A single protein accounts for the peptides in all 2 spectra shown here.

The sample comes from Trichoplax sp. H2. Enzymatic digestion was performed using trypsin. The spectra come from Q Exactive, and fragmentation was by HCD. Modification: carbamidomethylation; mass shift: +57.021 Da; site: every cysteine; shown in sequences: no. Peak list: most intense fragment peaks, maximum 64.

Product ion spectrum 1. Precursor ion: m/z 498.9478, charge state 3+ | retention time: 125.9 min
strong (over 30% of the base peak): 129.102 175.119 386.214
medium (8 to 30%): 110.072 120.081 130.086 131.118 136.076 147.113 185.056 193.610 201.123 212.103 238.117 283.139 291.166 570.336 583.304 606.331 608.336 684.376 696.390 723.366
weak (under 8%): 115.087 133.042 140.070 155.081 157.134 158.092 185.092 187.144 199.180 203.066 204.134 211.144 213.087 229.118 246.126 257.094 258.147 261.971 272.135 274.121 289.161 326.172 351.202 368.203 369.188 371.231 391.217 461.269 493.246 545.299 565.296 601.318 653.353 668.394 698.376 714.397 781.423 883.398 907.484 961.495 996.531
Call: ETIKEIPNALPNR
Certainty: secure, 99%
Identified fragments: [(175.119, "y1"), (289.161, "y2"), (386.214, "y3"), (193.610, "y3++"), (570.336, "y5"), (684.376, "y6"), (781.423, "y7"), (391.217, "y7++"), (601.318, "b5"), (714.397, "b6"), (996.531, "b9"), (158.092, "y1-NH3"), (272.135, "y2-NH3"), (368.203, "y3-H2O"), (369.188, "y3-NH3"), (213.087, "b2-H2O"), (326.172, "b3-H2O"), (583.304, "b5-H2O"), (696.390, "b6-H2O"), (907.484, "b8-H2O"), (211.144, "IP internal"), (212.103, "PN internal"), (283.139, "PNA internal")]
Another precursor seems to contribute: LCDFGISGK, 2+, precursor 498.74. Ions: y1 147.113, y2 204.134, b2 274.121, y3 291.166, y5 461.269, y6 608.336, y7 723.366, y8 883.398

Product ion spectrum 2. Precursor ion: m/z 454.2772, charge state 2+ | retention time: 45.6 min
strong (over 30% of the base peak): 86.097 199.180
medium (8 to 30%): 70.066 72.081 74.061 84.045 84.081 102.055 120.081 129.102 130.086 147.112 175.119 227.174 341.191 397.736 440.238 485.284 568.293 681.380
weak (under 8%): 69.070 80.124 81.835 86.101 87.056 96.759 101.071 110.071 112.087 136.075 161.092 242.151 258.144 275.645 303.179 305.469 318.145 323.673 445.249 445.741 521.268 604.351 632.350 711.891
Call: ILIQHQR
Certainty: secure, 99%
Identified fragments: [(175.119, "y1"), (303.179, "y2"), (440.238, "y3"), (568.293, "y4"), (681.380, "y5"), (341.191, "y5++"), (397.736, "y6++"), (227.174, "b2"), (199.180, "a2"), (242.151, "IQ internal"), (84.045, "imm(Q-NH3)"), (86.097, "imm(L/I)"), (101.071, "imm(Q)"), (110.071, "imm(H)"), (112.087, "imm(R-NH3)")]

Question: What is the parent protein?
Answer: C2H2-type domain-containing protein (TRIADDRAFT_52848, B3RMI1, Trichoplax adhaerens).

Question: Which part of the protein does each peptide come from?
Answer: ILIQHQR (20-26), ETIKEIPNALPNR (55-67).

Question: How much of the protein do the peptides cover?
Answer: 20 of 346 residues covered (6%).